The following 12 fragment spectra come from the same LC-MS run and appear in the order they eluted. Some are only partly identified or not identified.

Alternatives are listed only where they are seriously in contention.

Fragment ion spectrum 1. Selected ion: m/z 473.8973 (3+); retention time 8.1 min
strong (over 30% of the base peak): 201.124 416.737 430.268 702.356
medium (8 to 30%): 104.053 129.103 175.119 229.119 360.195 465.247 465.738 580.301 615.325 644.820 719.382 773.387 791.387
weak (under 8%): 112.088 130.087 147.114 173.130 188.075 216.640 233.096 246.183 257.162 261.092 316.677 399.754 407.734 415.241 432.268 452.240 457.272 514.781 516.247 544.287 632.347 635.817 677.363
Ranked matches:
- MEMDDAKRPAGAK 0.99
Matched intensity: 31%; Bond coverage: 6 of 12; Protein match: Anthranilate synthase, component I (DVU_0465, Q72EV3); Order taken from the database: A6-A12
Marked peaks:
- y1, 147.114
- y8^2+, 399.754
- y9^2+, 457.272
- y10^2+, 514.781
- y11^2+, 580.301
- y12^2+, 644.820
- b2, 261.092
- y1-H2O, 129.103
- y1-NH3, 130.087
- y2-NH3, 201.124
- y3-H2O, 257.162
- y12-H2O^2+, 635.817
- a2, 233.096
- M immonium, 104.053
- R-NH3 immonium, 112.088

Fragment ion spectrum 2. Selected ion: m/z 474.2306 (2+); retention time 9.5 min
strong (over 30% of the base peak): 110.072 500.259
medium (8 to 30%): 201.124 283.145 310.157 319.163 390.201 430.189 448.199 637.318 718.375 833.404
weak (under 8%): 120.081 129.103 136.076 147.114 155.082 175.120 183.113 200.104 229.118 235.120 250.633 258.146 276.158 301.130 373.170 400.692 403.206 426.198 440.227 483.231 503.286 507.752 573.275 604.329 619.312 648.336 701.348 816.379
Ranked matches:
- FYHPGNGR 0.99
Matched intensity: 69%; Bond coverage: 5 of 7; Protein match: Peptidase, M16 family (DVU_0941, Q72DI8); Order taken from the database: G5-G7
Marked peaks:
- y1, 175.120
- y4, 403.206
- y5, 500.259
- y5^2+, 250.633
- y6, 637.318
- y6^2+, 319.163
- y7^2+, 400.692
- b3, 448.199
- y5-NH3, 483.231
- b3-H2O, 430.189
- a2, 283.145
- internal PG, 155.082
- internal HP, 235.120
- internal YH, 301.130
- H immonium, 110.072
- F immonium, 120.081
- Y immonium, 136.076
Likely also present: LDNTINEK/2 at m/z 473.75, with y1 147.114, b2 229.118, y2 276.158, y3 390.201, y4 503.286, y5 604.329, y6 718.375, y7 833.404

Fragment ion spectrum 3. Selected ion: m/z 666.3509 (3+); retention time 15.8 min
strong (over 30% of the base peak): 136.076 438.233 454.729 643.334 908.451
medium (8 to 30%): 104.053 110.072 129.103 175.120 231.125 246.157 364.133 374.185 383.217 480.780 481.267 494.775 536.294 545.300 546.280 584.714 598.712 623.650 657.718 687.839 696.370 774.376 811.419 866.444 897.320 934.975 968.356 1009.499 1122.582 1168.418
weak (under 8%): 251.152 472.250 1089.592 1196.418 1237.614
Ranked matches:
- KHLMLHDLTPDTYREK 0.99
Matched intensity: 58%; Bond coverage: 8 of 15; Protein match: Transcriptional regulator, putative (DVU_3080, Q726M6); Order taken from the database: L3-L5, P10-D11, T12-K16
Marked peaks:
- y5, 696.370
- y7, 908.451
- y7^2+, 454.729
- y8, 1009.499
- y9, 1122.582
- y10, 1237.614
- y11^2+, 687.839
- y14^2+, 866.444
- y15^2+, 934.975
- y15^3+, 623.650
- b7^2+, 438.233
- b8^2+, 494.775
- b9, 1089.592
- b9^2+, 545.300
- y1-H2O, 129.103
- b9-H2O^2+, 536.294
- internal HL, 251.152
- M immonium, 104.053
- H immonium, 110.072
- Y immonium, 136.076

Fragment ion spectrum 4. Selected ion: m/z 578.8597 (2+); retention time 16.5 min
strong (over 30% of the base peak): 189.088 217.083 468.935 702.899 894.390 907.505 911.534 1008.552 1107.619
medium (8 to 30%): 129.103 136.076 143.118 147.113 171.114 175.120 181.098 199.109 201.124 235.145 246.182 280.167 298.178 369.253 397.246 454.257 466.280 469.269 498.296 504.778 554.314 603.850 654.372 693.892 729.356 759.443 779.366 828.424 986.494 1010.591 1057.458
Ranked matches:
- IRQLLATDVK 0.60
- something else 0.40
Marked peaks:
- y1, 147.113
- y2, 246.182
- b8, 911.534
- b9, 1010.591
- y1-H2O, 129.103
Likely also present: SEIPTVVTPTKDYKR/3 at m/z 578.66, with y1 175.120, b2 217.083, y3 466.280, y7 907.505, y8 1008.552, y9 1107.619

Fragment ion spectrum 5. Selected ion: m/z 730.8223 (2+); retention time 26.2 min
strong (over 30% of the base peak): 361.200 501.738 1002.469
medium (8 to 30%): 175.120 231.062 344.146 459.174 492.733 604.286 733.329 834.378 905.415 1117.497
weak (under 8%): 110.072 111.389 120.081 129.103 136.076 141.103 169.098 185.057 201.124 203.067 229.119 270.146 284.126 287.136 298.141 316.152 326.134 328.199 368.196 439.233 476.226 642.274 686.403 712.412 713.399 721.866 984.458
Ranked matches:
- DDLDPATEGADWR 0.99
Matched intensity: 87%; Bond coverage: 10 of 12; Protein match: Pyruvate flavodoxin/ferredoxin oxidoreductase, thiamine diP-binding domain protein (DVU_3349, Q725S5); Order taken from the database: G9-A10
Marked peaks:
- y1, 175.120
- y2, 361.200
- y3, 476.226
- y5, 604.286
- y6, 733.329
- y7, 834.378
- y8, 905.415
- y9, 1002.469
- y9^2+, 501.738
- y10, 1117.497
- b2, 231.062
- b3, 344.146
- b4, 459.174
- y9-H2O, 984.458
- y9-H2O^2+, 492.733
- b3-H2O, 326.134
- a2, 203.067
- a3, 316.152
- internal PA-CO, 141.103
- internal PA, 169.098
- internal DL-CO, 201.124
- internal DL, 229.119
- internal PAT, 270.146
- internal DPA, 284.126

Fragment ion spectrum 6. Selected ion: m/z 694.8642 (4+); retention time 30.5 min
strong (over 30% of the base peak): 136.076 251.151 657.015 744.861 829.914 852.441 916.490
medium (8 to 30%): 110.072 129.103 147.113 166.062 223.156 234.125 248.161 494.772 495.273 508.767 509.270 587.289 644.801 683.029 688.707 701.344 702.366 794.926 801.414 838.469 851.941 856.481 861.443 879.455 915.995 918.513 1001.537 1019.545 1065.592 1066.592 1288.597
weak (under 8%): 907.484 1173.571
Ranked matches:
- ELKEVGLSYVGISLDGGEEVHDKFR 0.90
Matched intensity: 37%; Bond coverage: 8 of 24; Protein match: Pre-heme d1 synthase (DVU_0857, Q72DS2); Order taken from the database: E1-S8, G11-I12, G16-V20, H21-R25
Marked peaks:
- y5, 702.366
- y10, 1173.571
- y10^2+, 587.289
- y11, 1288.597
- y11^2+, 644.801
- y12^2+, 701.344
- y13^2+, 744.861
- y15^2+, 829.914
- y16^2+, 879.455
- b8, 856.481
- b9, 1019.545
- b8-H2O, 838.469
- b9-H2O, 1001.537
- H immonium, 110.072
- Y immonium, 136.076

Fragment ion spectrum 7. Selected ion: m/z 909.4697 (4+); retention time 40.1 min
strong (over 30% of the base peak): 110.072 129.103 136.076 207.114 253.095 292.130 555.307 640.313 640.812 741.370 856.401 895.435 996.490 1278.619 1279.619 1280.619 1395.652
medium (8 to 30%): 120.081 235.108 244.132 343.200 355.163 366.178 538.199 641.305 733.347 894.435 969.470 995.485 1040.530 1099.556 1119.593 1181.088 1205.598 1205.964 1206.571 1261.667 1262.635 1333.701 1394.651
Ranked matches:
- TAAVVQTVSLGQADIETYQKGAYTVAIDGEPWPR 0.60
- something else 0.40
Marked peaks:
- y4, 555.307
- y6, 741.370
- y7, 856.401
- y8, 969.470
- y9, 1040.530
- b3, 244.132
- b4, 343.200
- b26^2+, 1333.701
- Y immonium, 136.076
Likely also present: AYGMDPWTSEAADVFR/2 at m/z 908.41, with b2 235.108, b3 292.130, b5 538.199, y8 894.435, y9 995.485, y11 1278.619

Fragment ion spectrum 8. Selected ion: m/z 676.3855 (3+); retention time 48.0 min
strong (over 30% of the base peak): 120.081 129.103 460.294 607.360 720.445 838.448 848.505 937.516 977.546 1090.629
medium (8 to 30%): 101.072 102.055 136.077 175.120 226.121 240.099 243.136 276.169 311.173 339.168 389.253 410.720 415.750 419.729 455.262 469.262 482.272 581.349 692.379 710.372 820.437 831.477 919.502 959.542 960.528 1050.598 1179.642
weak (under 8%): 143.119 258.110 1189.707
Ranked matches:
- EGGIKPQQVIEQLFAITR 0.99
Matched intensity: 87%; Bond coverage: 10 of 17; Protein match: Acetolactate synthase (ilvB-2, Q3V892); Order taken from the database: E1-Q8
Marked peaks:
- y1, 175.120
- y2, 276.169
- y3, 389.253
- y4, 460.294
- y5, 607.360
- y6, 720.445
- y7, 848.505
- y8, 977.546
- y9, 1090.629
- y10, 1189.707
- b8, 838.448
- b8^2+, 419.729
- b9, 937.516
- b9^2+, 469.262
- b10, 1050.598
- b11, 1179.642
- y7-NH3, 831.477
- y7-H2O^2+, 415.750
- y8-H2O, 959.542
- y8-NH3, 960.528
- b4-H2O, 339.168
- b7-H2O, 692.379
- b8-H2O, 820.437
- b8-H2O^2+, 410.720
- b9-H2O, 919.502
- a1, 102.055
- internal PQ, 226.121
- internal EQ-H2O, 240.099
- internal IE, 243.136
- internal EQ, 258.110
- internal KPQQ, 482.272
- Q immonium, 101.072
- F immonium, 120.081

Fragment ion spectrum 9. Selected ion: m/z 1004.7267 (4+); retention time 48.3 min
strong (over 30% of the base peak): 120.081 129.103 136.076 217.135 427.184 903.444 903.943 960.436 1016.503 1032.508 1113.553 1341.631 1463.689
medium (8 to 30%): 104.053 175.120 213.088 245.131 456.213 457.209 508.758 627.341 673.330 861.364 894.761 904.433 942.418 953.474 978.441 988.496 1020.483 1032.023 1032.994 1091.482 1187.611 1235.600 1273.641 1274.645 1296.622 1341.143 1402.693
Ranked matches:
- ESAPDVDFVMPFPDSGVYSAVGFAQESGLPYEHAMIR 0.90
Matched intensity: 65%; Bond coverage: 13 of 36; Protein match: Amidophosphoribosyltransferase (purF, Q72FQ2); Order taken from the database: E1-F8, P11-F12, P13-V17, A20-V21, G22-Q25, S27-L29, P30-E32, H33-I36
Marked peaks:
- y1, 175.120
- y5, 627.341
- y8, 1016.503
- y8^2+, 508.758
- y11, 1273.641
- y12, 1402.693
- y16^2+, 903.444
- y18^2+, 988.496
- y19^2+, 1032.023
- y20^2+, 1113.553
- y25^2+, 1341.143
- b8, 861.364
- b9, 960.436
- b10, 1091.482
- b9-H2O, 942.418
- internal PD, 213.088
- internal PF-CO, 217.135
- internal PF, 245.131
- internal PDVD, 427.184
- internal PDSGV, 456.213
- internal PFPD, 457.209
- M immonium, 104.053
- F immonium, 120.081
- Y immonium, 136.076
- y16^2+ iso1, 903.943
- y11 iso1, 1274.645

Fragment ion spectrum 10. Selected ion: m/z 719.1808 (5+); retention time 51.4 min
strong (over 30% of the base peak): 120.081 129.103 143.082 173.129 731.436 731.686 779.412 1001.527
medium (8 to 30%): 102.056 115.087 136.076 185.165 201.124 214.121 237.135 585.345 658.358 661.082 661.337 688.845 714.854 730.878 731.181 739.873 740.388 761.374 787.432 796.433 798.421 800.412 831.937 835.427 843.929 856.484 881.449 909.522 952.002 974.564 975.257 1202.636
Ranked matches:
- HVIEFKPLNPSESISNLENQIFNGLKGFYEK 0.60
- something else 0.40
Marked peaks:
- y10, 1202.636
- y11^2+, 658.358
- y13^2+, 779.412
- y14^2+, 843.929
- b2, 237.135
- b13^2+, 739.873
- b14^2+, 796.433
- y1-H2O, 129.103
- y14-NH3^2+, 835.427
- b13-H2O^2+, 730.878
- b14-H2O^2+, 787.432
- E immonium, 102.056
- F immonium, 120.081
- Y immonium, 136.076

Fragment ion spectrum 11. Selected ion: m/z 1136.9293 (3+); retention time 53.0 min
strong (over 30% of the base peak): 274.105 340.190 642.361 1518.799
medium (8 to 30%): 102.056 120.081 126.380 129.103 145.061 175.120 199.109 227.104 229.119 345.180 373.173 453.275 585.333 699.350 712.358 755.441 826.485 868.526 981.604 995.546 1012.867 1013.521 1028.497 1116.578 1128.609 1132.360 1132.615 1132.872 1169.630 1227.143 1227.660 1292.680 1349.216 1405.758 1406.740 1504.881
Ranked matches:
- SGEVPEIIMDSEIELDEADKNLILIGGPVANK 0.45
- SGEVPEILMDSEIELDEADKNLILIGGPVANK 0.45
Marked peaks (top candidate):
- y6, 585.333
- y7, 642.361
- y8, 755.441
- y9, 868.526
- y10, 981.604
- y16^2+, 826.485
- y22^2+, 1169.630
- y23^2+, 1227.143
- y24^2+, 1292.680
- y25^2+, 1349.216
- y26^2+, 1405.758
- y28^2+, 1518.799
- b2, 145.061
- b3, 274.105
- b4, 373.173
- b7, 712.358
- y1-H2O, 129.103
- y15-H2O, 1504.881
- a4, 345.180
- internal PE-CO, 199.109
- internal PE, 227.104
- internal EV, 229.119
- internal PEI, 340.190
- internal PEII, 453.275
- E immonium, 102.056

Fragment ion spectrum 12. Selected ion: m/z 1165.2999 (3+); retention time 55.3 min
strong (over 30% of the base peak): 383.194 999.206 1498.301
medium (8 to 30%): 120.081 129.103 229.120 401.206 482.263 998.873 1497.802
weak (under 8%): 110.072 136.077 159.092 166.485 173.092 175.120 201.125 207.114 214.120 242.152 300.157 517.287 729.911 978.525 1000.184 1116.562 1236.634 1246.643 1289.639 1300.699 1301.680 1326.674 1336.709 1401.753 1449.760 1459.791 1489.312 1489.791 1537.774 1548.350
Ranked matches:
- DIATVPPEAPATELISLMADLPHPLAVVDERGR 0.90
Matched intensity: 34%; Bond coverage: 8 of 32; Protein match: Glycine/betaine/L-proline ABC transporter, ATP binding protein (DVU_2299, Q729Q1); Order taken from the database: D1-I2, P6-A9, P10-D20, L21-D29, E30-G32
Marked peaks:
- y1, 175.120
- y4, 517.287
- y13^2+, 729.911
- y24^2+, 1300.699
- y28^2+, 1497.802
- b2, 229.120
- b3, 300.157
- b4, 401.206
- b4-H2O, 383.194
- b5-H2O, 482.263
- a2, 201.125
- H immonium, 110.072

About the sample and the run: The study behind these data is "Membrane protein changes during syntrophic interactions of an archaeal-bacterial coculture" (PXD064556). Species listed for the study: Nitratidesulfovibrio vulgaris str. Hildenborough and Methanococcus maripaludis S2. Conditions of this sample: material: whole cells; medium: CCMA medium, anaerobic, 37 °C; time: stationary phase. Protease: trypsin. Fragmentation by HCD; spectra measured on Orbitrap Exploris 480.